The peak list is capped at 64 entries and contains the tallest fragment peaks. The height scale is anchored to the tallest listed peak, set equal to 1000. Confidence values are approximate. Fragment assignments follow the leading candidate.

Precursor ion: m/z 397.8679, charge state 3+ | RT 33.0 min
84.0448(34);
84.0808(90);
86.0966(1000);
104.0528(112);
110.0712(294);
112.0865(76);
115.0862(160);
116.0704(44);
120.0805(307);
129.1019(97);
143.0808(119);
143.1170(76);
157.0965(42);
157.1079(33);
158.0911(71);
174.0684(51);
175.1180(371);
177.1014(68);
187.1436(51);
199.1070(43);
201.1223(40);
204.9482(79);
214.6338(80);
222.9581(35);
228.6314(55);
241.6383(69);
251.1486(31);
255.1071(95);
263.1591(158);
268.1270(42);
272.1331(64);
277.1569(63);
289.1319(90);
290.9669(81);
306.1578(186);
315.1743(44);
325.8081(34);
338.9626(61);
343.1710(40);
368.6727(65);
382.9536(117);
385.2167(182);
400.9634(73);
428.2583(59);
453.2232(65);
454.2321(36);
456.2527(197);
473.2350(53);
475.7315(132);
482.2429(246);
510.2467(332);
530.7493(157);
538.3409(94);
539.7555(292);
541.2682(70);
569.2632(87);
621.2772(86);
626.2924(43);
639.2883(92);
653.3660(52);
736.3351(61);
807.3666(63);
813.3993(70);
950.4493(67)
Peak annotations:
175.1180: y1 +R
306.1578: y2 +M
453.2232: y3 +F
510.2467: y4 +G
639.2883: y5 +E
736.3351: y6 +P
368.6727: y6++
482.2429: y8++ +RA
539.7555: y9++ +D
385.2167: b3 +LDR
456.2527: b4 +A
228.6314: b4++
277.1569: b5++ +P
157.1079: y1-H2O
158.0911: y1-NH3
289.1319: y2-NH3
621.2772: y5-H2O
473.2350: y8-H2O++
530.7493: y9-H2O++
201.1223: a2
428.2583: a4
272.1331: int. DR
343.1710: int. DRA
84.0448: imm(E-H2O)
86.0966: imm(L/I)
104.0528: imm(M)
112.0865: imm(R-NH3)
120.0805: imm(F)
Possible peptides: {"LDRAPEGFMR": "99%"}
Modified residues: none
Molecular formula: C51H82N16O15S
Calculated mass: 1190.5866 Da
Precursor error: -4.0 ppm
Explained intensity: 61%
From protein: Putative Universal stress protein UspA (Modular protein) (NITMOv2_0498, A0A0K2G7V8)
Organism: Nitrospira moscoviensis

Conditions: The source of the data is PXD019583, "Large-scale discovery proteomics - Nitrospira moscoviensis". In terms of species, the sample is from Nitrospira moscoviensis. Sample conditions: run type: fraction series; strain: M-1; genome: NZ_CP011801.1; material: cells; medium: NOB mineral salts medium with nitrite; setting: membrane bioreactor, steady state; extract: soluble protein fraction, high pH reversed-phase fractionated; fraction: high pH fraction 4. The protein sample was treated with trypsin for digestion. The mass spectrometer was Q Exactive.